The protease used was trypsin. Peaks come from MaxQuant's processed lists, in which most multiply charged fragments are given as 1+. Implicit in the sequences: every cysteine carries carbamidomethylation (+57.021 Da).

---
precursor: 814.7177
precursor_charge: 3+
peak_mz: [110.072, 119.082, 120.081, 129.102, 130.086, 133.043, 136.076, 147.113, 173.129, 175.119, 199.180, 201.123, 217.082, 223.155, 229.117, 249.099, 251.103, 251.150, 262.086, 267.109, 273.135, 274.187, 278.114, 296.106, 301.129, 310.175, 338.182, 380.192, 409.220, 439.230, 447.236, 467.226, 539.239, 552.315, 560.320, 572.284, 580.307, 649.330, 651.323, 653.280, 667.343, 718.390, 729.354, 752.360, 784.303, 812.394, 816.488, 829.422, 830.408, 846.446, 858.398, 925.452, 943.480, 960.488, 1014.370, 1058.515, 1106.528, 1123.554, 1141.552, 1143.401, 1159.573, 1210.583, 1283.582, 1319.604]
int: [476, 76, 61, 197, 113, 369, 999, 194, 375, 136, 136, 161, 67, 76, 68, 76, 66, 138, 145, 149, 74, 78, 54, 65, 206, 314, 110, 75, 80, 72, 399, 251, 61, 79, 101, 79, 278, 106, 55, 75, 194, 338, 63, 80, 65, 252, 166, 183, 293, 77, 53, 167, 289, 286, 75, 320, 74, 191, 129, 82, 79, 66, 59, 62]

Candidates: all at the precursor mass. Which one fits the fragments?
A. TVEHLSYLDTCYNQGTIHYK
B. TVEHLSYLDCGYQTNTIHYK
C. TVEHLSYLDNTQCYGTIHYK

A, sequence TVEHLSYLDTCYNQGTIHYK. Ion types: b and y; matched: 18 for A, 11 for B and 12 for C.

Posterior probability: 99%
Peak annotations: Imm-H = 110.072; y1-18 = 129.102; y1-17 = 130.086; Imm-C(cam) = 133.043; Imm-Y = 136.076; y1 = 147.113; a2 = 173.129; b2 = 201.123; DT internal = 217.082; HL-28 internal = 223.155; VE internal = 229.117; EH-18 internal = 249.099; SY internal = 251.103; HL internal = 251.150; TC internal = 262.086; EH internal = 267.109; HY-28 internal = 273.135; YN internal = 278.114; HY internal = 301.129; y2 = 310.175; HLS internal = 338.182; EHL internal = 380.192; GTIH internal = 409.220; a4 = 439.230; y3 = 447.236; b4 = 467.226; a5 = 552.315; y4 = 560.320; b5 = 580.307; b6-18 = 649.330; b6 = 667.343; y6 = 718.390; b7-18 = 812.394; y7-17 = 829.422; b7 = 830.408; y7 = 846.446; b8 = 943.480; y8 = 960.488; b9 = 1058.515; y9-17 = 1106.528; y9 = 1123.554; b10-18 = 1141.552; b10 = 1159.573; y10 = 1283.582; b11 = 1319.604